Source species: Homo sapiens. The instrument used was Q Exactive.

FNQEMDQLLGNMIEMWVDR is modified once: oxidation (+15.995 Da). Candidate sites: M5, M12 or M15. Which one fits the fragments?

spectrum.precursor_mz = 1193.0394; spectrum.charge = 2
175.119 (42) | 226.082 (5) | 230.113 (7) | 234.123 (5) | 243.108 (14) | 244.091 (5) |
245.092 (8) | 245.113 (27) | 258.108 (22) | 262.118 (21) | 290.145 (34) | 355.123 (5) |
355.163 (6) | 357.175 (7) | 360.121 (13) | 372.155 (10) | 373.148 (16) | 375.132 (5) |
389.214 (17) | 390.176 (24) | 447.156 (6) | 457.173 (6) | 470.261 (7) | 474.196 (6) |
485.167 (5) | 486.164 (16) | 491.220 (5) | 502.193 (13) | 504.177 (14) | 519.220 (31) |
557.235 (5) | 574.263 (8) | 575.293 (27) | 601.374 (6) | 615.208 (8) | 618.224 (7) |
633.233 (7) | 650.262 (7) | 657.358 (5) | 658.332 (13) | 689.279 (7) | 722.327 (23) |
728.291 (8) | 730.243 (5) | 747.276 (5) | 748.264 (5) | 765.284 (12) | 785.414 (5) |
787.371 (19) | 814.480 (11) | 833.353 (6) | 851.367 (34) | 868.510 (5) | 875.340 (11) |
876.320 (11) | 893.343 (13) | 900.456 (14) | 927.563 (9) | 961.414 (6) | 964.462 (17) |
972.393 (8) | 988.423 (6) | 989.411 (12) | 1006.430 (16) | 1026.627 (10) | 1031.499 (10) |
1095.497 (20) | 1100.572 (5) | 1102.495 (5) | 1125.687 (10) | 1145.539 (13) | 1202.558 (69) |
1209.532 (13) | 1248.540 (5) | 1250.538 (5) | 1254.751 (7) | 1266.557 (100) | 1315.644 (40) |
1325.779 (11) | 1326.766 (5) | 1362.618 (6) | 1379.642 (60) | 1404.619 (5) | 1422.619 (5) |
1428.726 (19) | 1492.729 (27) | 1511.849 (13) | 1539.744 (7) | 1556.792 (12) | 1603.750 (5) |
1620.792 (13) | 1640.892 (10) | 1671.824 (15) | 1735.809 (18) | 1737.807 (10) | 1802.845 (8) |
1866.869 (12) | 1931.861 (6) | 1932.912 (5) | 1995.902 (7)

The ions y5+ at 722.327, y6+ at 851.367 and y7+ at 964.462 fit M15 and not M12. Ion evidence (y6+ at 851.367, y10+ at 1266.557 and y11+ at 1379.642) fits M15, not M5. M15 bears the modification, and the peptide is FNQEMDQLLGNMIEM[+15.9949]WVDR.

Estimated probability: 99%
Peaks accounted for: 175.12: y1+; 230.11: QE-CO internal; 234.12: a2+; 243.11: NQ internal; 244.09: DQ internal; 245.09: b2-NH3+; 258.11: QE internal; 262.12: b2+; 290.15: y2+; 357.18: DQL internal; 372.16: NQE internal; 373.15: b3-NH3+; 375.13: MDQ internal; 389.21: y3+; 390.18: b3+; 470.26: DQLL internal; 491.22: a4+; 502.19: b4-NH3+; 504.18: QEMD internal; 519.22: b4+; 575.29: y4+; 633.23: b5-NH3+; 650.26: b5+; 658.33: y5-CH4SO+; 722.33: y5+; 747.28: b6-H2O+; 748.26: b6-NH3+; 765.28: b6+; 787.37: y6-CH4SO+; 833.35: y6-H2O+; 851.37: y6+; 875.34: b7-H2O+; 876.32: b7-NH3+; 893.34: b7+; 900.46: y7-CH4SO+; 964.46: y7+; 988.42: b8-H2O+; 989.41: b8-NH3+; 1006.43: b8+; 1031.50: y8-CH4SO+; 1095.50: y8+; 1102.50: b9-NH3+; 1145.54: y9-CH4SO+; 1202.56: y10-CH4SO+; 1209.53: y9+; 1248.54: y10-H2O+; 1266.56: y10+; 1315.64: y11-CH4SO+; 1362.62: y11-NH3+; 1379.64: y11+; 1428.73: y12-CH4SO+; 1492.73: y12+; 1556.79: y13-CH4SO+; 1603.75: y13-NH3+; 1620.79: y13+; 1671.82: y14-CH4SO+; 1735.81: y14+; 1802.85: y15-CH4SO+; 1866.87: y15+; 1995.90: y16+